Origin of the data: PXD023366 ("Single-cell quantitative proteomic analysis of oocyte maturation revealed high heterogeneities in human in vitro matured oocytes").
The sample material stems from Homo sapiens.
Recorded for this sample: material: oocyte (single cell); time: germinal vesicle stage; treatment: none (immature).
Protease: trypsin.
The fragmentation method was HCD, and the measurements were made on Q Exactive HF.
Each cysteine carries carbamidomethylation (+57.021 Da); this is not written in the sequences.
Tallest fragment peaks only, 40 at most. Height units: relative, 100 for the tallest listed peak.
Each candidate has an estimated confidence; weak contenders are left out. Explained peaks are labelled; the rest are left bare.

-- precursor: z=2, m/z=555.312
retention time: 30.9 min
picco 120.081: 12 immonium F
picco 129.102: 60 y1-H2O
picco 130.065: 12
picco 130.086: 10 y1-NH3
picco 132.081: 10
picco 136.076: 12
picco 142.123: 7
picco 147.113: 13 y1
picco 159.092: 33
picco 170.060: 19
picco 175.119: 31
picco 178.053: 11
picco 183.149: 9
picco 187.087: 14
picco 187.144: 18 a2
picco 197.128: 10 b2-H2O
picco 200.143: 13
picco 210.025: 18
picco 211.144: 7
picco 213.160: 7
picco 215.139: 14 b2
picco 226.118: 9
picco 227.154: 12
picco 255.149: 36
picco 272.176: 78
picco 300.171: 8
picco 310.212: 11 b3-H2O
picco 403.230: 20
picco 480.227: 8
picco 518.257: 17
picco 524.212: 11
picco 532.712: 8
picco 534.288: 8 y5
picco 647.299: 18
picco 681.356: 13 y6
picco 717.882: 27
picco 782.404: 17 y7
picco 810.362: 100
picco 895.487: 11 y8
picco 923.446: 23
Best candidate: LTLTFSAQTK [confident]
Formula: C50H84N12O16
Monoisotopic mass: 1108.6128 Da
Cleavages seen: 5 of 9
Order not fixed by the main ion series: L1-T2, S6-T9